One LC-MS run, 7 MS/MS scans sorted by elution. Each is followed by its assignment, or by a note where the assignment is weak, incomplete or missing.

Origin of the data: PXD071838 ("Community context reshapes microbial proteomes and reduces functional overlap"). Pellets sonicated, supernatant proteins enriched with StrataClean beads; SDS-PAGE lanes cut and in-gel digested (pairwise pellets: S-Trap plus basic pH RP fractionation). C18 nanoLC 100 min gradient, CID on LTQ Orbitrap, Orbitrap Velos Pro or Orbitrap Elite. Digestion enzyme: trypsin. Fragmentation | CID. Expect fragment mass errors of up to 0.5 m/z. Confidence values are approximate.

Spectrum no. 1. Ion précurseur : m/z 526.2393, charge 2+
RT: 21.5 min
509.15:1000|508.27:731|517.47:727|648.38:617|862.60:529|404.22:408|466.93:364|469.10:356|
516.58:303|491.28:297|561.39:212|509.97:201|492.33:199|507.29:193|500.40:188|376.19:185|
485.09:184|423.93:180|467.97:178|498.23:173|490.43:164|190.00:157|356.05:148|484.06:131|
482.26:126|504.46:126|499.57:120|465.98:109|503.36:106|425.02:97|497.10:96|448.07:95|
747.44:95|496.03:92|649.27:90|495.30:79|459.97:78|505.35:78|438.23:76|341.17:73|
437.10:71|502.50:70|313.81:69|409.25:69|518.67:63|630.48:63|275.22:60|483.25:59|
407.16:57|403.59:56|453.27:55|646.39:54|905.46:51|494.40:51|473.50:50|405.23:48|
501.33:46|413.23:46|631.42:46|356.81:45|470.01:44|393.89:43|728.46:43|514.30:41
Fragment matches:
| m/z | ion |
|---|---|
| 376.19 | y4 |
| 491.28 | y5 +D |
| 561.39 | b6 |
| 747.44 | b8 +DA |
| 905.46 | b10 +SA |
| 517.47 | p-18^2 |
Top candidate: VDMGTGDASAK (confidence 0.55)

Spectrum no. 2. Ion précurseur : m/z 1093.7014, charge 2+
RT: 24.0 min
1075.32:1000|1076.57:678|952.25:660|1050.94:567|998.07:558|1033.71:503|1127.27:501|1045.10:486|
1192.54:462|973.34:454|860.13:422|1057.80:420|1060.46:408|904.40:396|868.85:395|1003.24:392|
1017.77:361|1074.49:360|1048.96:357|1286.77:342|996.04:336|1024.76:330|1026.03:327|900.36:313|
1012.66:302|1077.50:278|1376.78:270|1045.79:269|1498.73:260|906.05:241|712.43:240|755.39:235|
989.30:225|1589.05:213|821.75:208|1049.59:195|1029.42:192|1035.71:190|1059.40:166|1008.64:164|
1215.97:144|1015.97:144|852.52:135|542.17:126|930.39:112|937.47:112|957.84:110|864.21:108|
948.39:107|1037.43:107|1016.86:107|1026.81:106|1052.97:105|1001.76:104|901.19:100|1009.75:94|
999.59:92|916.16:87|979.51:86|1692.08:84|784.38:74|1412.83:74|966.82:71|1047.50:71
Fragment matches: nothing assigned
Top candidate: no reliable match

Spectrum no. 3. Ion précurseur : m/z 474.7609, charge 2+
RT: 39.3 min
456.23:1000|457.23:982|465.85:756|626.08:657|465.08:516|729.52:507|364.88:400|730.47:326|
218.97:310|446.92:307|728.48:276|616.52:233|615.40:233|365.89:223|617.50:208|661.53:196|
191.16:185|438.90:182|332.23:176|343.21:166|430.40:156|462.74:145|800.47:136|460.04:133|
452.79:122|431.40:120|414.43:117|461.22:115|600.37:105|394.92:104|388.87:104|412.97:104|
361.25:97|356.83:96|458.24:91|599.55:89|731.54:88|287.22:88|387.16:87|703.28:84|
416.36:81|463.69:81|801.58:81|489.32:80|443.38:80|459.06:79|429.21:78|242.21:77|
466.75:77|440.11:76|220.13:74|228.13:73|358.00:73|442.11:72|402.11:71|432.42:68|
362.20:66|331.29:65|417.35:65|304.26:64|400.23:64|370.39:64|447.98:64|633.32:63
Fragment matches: nothing assigned
Top candidate: unassigned

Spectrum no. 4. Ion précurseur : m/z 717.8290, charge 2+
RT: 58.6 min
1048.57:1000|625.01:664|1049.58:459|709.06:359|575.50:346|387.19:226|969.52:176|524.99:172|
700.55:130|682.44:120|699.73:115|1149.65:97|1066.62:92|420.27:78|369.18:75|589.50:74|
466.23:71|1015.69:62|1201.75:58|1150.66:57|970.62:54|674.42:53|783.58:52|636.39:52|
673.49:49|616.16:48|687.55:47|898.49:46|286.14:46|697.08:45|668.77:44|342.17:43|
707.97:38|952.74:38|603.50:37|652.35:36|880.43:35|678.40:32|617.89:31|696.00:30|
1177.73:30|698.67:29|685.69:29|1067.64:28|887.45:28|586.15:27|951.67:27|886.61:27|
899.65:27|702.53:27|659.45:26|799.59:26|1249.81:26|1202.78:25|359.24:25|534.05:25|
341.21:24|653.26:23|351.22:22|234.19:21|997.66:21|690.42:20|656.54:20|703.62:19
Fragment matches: nothing assigned
Top candidate: none found

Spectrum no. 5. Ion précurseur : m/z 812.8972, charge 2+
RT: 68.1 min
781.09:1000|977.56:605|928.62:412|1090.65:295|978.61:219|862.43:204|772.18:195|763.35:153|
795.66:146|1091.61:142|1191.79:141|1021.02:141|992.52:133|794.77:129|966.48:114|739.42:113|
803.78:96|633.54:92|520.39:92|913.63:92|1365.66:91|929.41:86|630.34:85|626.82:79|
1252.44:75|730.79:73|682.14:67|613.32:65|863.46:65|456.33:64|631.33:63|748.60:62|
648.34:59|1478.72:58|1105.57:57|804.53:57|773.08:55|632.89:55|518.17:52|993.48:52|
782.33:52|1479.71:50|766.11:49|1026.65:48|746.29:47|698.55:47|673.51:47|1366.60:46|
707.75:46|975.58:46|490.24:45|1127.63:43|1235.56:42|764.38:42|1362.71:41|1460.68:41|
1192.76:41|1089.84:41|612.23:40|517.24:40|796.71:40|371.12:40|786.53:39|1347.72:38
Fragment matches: nothing assigned
Top candidate: unassigned

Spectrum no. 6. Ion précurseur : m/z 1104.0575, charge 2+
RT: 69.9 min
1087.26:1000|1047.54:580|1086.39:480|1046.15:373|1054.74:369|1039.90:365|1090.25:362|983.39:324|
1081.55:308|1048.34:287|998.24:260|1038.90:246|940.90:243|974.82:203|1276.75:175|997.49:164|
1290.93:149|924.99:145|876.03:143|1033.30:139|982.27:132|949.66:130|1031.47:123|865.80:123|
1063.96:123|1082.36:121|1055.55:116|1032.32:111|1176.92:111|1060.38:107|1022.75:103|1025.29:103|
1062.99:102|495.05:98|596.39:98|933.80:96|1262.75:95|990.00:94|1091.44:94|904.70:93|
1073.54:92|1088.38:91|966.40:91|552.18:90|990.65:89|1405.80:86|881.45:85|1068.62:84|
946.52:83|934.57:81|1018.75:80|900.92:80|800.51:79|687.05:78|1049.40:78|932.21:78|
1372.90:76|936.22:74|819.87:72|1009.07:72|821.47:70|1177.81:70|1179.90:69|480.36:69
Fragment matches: nothing assigned
Top candidate: unknown

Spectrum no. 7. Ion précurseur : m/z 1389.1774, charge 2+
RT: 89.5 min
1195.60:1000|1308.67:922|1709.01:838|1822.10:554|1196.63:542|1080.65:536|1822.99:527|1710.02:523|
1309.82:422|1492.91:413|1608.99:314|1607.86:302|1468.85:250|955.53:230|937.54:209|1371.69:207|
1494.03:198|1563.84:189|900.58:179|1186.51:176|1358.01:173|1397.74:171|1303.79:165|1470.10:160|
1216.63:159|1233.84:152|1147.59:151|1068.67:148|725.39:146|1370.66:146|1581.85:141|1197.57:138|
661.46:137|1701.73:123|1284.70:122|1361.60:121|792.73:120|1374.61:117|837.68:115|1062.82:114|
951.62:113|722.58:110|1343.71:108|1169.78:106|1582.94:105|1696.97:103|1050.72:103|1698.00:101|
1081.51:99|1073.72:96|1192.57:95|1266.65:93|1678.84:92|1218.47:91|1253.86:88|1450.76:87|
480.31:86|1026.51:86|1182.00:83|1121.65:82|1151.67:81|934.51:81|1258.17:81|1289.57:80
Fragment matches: nothing assigned
Top candidate: no peptide assigned